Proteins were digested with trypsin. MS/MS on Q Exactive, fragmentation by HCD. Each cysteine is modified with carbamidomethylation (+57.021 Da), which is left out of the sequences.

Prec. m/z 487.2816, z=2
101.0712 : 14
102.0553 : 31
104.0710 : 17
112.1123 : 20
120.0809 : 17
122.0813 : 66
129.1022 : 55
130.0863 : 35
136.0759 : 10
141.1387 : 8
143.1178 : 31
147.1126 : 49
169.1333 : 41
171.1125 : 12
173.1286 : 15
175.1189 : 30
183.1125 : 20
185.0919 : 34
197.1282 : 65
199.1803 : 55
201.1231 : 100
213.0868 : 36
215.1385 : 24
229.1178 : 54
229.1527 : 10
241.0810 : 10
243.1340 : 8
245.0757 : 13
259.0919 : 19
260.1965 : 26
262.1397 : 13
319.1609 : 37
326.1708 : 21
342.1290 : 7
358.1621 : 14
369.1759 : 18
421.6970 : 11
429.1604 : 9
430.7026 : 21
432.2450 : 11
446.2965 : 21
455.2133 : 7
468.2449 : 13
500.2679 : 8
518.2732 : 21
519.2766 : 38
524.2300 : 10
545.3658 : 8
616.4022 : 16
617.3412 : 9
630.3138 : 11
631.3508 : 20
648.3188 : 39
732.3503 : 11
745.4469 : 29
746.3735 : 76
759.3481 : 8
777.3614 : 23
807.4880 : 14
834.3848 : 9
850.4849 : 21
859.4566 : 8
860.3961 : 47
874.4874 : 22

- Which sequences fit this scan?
  VEEAVSVLK [0.99]

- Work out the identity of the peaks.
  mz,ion
102.0553,E immonium
129.1022,y1-H2O
130.0863,y1-NH3
147.1126,y1
201.1231,a2
215.1385,y4-NH3²⁺
229.1178,b2
260.1965,y2
358.1621,b3
446.2965,y4
545.3658,y5
616.4022,y6
745.4469,y7
874.4874,y8

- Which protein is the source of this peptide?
  Polyadenylate-binding protein (D9Q98_003894, A0A9D4TQT7), residues 608 to 616.

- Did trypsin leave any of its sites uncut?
  The peptide contains none.

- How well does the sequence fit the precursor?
  Error -0.5 ppm vs. calculated m/z 487.2819.